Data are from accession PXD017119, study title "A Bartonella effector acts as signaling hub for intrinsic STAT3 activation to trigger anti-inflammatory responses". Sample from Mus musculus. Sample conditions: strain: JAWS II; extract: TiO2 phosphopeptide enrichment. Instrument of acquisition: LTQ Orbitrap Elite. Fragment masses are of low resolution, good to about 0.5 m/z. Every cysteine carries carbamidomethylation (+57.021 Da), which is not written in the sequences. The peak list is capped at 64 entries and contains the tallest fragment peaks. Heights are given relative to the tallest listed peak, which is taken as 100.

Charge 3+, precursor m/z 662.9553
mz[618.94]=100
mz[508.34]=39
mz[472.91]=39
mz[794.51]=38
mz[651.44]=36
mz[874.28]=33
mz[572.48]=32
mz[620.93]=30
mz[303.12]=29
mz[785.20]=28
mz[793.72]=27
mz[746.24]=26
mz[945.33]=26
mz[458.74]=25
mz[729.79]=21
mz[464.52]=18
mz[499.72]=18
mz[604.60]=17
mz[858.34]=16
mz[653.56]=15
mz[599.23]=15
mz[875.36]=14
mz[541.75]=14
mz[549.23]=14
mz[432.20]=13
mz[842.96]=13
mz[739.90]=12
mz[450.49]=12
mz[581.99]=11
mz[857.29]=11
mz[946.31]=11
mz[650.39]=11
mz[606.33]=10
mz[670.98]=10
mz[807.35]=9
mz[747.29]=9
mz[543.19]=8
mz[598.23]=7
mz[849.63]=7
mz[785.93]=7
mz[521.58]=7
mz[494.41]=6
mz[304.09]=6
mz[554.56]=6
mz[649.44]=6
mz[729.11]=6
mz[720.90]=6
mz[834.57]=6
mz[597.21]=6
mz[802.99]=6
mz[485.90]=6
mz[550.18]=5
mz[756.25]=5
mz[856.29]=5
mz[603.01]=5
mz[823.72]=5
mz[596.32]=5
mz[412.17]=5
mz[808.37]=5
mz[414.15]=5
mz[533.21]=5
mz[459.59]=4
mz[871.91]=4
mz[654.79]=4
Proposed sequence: RSVS[Phospho]HGSNHAQNAEEQR [55%] / RS[Phospho]VSHGSNHAQNAEEQR [40%] / RSVSHGS[Phospho]NHAQNAEEQR [5%]
Species: Mus musculus
What each peak is, taking the likeliest candidate:
303.12 y2
432.20 y3
746.24 y6
874.28 y7
945.33 y8
541.75 y9++
670.98 y12++
581.99 y15+++
521.58 b9++
620.93 b11++
842.96 b15++
414.15 y3-H2O
543.19 y4-H2O
856.29 y7-H2O
857.29 y7-NH3
412.17 b4-H3PO4
549.23 b5-H3PO4
508.34 b10-H3PO4++
793.72 b15-H3PO4++
858.34 b16-H3PO4++
472.91 b9-H3PO4++ or y8++
572.48 b11-H3PO4++ or b16-H3PO4+++
550.18 b5-H3PO4 M+1
747.29 y6 M+1
875.36 y7 M+1
946.31 y8 M+1